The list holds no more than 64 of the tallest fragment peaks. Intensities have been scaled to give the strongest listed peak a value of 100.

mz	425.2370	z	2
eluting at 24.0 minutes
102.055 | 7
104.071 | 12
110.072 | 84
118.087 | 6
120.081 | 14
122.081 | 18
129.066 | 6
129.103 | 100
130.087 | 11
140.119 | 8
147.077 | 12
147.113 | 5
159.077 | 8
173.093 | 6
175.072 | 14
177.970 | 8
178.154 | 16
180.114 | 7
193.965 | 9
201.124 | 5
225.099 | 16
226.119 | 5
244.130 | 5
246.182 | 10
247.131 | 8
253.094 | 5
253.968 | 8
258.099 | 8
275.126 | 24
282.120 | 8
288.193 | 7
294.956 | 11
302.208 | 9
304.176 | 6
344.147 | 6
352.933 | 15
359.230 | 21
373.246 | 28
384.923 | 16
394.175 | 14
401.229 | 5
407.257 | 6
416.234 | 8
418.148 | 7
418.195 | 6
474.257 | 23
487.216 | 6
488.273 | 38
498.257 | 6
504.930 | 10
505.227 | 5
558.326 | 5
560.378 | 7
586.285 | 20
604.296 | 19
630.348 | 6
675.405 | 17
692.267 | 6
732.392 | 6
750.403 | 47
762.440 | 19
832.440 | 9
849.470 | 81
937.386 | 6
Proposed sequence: SSDKSVKV
Match confidence: 0.85
Other contenders: SSKDSVVK [0.10]
More than one sequence is compatible with the scan.
Formula: C35H64N10O14 | Matched intensity: 25% | Cleavages seen: 7 of 7 | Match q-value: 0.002 | Source protein: Superkiller complex protein 8 (SKIC8, Q9GZS3) | Protein positions: 251-258 | Protein's organism: Homo sapiens | Precursor neutral mass: 848.459 Da | Residues the ladder does not order: none
Fragment ions for the first candidate: {"y1": 118.087, "y2": 246.182, "y5": 560.378, "y6": 675.405, "y7": 762.440, "b2": 175.072, "b4": 418.195, "b5": 505.227, "b6": 604.296, "b7": 732.392, "b5-18": 487.216, "b6-18": 586.285, "a2": 147.077, "precursor-18^2+": 416.234, "precursor": 849.470}

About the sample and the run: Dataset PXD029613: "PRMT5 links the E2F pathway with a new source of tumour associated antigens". This one is from Homo sapiens. Recorded for this sample: strain: HCT116; material: colon cancer cells. These peptides were analyzed without prior protease digestion. MS used: Orbitrap Fusion Lumos.